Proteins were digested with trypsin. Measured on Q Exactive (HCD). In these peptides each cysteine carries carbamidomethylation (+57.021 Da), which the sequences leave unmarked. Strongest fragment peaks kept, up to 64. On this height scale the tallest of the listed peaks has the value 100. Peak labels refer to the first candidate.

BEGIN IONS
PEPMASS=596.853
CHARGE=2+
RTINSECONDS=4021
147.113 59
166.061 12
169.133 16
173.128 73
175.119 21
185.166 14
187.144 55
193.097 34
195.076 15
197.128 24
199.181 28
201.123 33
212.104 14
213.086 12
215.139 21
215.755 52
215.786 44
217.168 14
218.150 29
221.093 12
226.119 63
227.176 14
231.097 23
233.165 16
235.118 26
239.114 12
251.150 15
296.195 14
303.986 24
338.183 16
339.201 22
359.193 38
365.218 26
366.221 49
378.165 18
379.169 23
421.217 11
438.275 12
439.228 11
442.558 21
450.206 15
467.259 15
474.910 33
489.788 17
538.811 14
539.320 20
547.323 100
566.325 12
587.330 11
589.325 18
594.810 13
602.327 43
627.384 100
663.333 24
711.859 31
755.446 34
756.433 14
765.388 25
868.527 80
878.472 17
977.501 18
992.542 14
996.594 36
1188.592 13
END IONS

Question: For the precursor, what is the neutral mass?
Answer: Neutral mass = 2 × (m/z − 1.00728) = 1191.691 Da.

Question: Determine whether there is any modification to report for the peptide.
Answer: Negative.

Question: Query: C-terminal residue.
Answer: Arginine (R)

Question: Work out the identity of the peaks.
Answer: y1 at 175.119; y5 at 627.384; y6 at 755.446; y7 at 868.527; y8 at 996.594; y9++ at 547.323; b2 at 197.128; b4 at 438.275; b5 at 566.325; y8-H2O++ at 489.788; y9-NH3++ at 538.811; a2 at 169.133; int. PQL at 339.201; int. PQLQ at 467.259

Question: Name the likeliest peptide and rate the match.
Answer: VPQLQPEILR (0.90)

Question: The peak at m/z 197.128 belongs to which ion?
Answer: For m/z 197.128, the assignment is b2: the first 2 residues (VP), charge 1+.

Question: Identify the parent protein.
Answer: ADAMTS like 4 (ADAMTSL4, F1MXR3), residues 610 to 619.